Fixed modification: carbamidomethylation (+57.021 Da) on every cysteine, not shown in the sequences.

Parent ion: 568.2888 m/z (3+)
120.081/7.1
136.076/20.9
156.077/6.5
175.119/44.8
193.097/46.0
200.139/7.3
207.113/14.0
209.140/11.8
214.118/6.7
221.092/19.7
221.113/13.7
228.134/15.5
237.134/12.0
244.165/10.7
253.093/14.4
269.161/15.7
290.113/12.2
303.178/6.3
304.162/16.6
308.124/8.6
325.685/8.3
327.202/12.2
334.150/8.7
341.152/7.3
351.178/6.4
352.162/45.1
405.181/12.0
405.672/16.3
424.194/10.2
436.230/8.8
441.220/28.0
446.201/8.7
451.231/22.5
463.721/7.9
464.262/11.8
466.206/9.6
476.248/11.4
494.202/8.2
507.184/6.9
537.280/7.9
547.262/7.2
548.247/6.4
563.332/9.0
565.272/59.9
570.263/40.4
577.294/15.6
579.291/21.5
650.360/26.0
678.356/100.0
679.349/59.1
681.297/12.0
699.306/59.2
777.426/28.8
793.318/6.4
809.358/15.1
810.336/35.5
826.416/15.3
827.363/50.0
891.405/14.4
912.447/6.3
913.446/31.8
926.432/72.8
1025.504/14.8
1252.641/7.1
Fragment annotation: 175.119 -> y_1+ | 304.162 -> y_2+ | 441.220 -> y_3+ | 221.113 -> y_3++ | 570.263 -> y_4+ | 699.306 -> y_5+ | 827.363 -> y_6+ | 926.432 -> y_7+ | 463.721 -> y_7++ | 1025.504 -> y_8+ | 352.162 -> b_3+ | 451.231 -> b_4+ | 565.272 -> b_5+ | 678.356 -> b_6+ | 777.426 -> b_7+ | 424.194 -> y_3-NH3+ | 681.297 -> y_5-H2O+ | 341.152 -> y_5-H2O++ | 809.358 -> y_6-H2O+ | 810.336 -> y_6-NH3+ | 405.181 -> y_6-H2O++ | 405.672 -> y_6-NH3++ | 334.150 -> b_3-H2O+ | 547.262 -> b_5-H2O+ | 548.247 -> b_5-NH3+ | 537.280 -> a_5+ | 650.360 -> a_6+ | 200.139 -> int NL-CO | 209.140 -> int HV-CO | 214.118 -> int VN | 228.134 -> int NL | 237.134 -> int HV | 253.093 -> int DH | 327.202 -> int VNL | 351.178 -> int HVN | 464.262 -> int HVNL | 466.206 -> int DHVN
Matches: {"VDHVNLVVQEEHER": "near certain, 99%"}
Precursor mass error: +0.7 ppm
Matched intensity: 68%
Bonds covered: 11 of 13
Protein's organism: Homo sapiens
Measured neutral mass: 1701.845 Da
Order not fixed by the main ion series: V1-H3

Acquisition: The sample was taken from Homo sapiens. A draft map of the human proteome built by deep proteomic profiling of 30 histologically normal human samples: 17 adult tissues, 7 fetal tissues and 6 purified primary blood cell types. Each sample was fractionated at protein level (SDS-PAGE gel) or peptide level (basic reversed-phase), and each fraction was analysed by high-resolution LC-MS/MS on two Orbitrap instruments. Sample details: clinical group: histologically normal; time: adult; material: monocytes; extract: basic reversed-phase peptide fractionation; method: basic reversed-phase fractionation, LTQ Orbitrap Elite; fraction: 22. Fragment ions were generated by HCD.